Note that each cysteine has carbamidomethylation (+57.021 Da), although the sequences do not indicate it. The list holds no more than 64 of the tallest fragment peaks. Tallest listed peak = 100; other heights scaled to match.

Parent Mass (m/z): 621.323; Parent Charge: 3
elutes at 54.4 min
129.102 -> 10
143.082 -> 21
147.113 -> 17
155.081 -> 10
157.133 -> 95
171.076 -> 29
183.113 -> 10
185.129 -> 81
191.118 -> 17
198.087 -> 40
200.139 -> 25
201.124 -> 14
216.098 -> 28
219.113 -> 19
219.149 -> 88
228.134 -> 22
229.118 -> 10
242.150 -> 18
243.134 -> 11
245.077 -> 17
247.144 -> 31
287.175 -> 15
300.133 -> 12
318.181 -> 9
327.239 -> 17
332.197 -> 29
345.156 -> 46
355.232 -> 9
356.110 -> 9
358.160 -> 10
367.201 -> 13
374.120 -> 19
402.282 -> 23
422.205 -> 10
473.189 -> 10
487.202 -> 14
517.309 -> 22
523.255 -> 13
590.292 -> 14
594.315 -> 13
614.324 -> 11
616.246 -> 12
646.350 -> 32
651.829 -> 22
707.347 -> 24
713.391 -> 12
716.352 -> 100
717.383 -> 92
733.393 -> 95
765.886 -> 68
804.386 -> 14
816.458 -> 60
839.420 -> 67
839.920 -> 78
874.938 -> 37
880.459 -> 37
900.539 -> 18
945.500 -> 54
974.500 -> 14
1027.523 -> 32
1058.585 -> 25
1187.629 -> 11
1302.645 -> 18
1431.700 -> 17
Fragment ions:
| m/z | ion |
|---|---|
| 716.35 | y12^2+ |
| 157.13 | a2 |
| 717.38 | y6 |
| 219.15 | internal FV-28 |
| 185.13 | b2 |
| 839.92 | y14^2+ iso1 |
| 765.89 | y13^2+ |
| 839.42 | y14^2+ |
| 816.46 | y7 |
| 945.50 | y8 |
| 874.94 | y15^2+ |
| 646.35 | y5 |
| 247.14 | internal FV |
| 332.20 | b3 |
| 1058.59 | y9 |
| 707.35 | y12-18^2+ |
| 402.28 | y3 |
| 517.31 | y4 |
| 651.83 | y11^2+ |
| 374.12 | internal EDE |
| 219.11 | internal AF |
| 1302.65 | y11 |
| 1431.70 | y12 |
| 245.08 | internal ED |
| 147.11 | y1 |
| 191.12 | internal AF-28 |
| 201.12 | internal VE-28 |
| 487.20 | internal EDEL |
| 594.32 | y10^2+ |
| 243.13 | internal EL |
| 1187.63 | y10 |
| 129.10 | y1-18 |
| 473.19 | internal VEDE |
| 229.12 | internal VE |
| 358.16 | internal DEL |
| 318.18 | internal AFV |
| 356.11 | internal EDE-18 |
Sequences that fit:
1) LAFVEDELEVAEDRVK [confident, 99%]
Modifications: none
Formula: C82H132N20O29
Calculated monoisotopic mass: 1860.9469 Da
Share of listed intensity explained: 68%
From protein: Tropomyosin (PSYICH_LOCUS13360, A0A9P0GJV2)
Precursor neutral mass: 1860.947 Da

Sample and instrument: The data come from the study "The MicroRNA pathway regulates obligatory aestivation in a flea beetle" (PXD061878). Sample from Psylliodes chrysocephalus. Digestion of the proteins employed trypsin. Instrument = Q Exactive; fragmentation = HCD.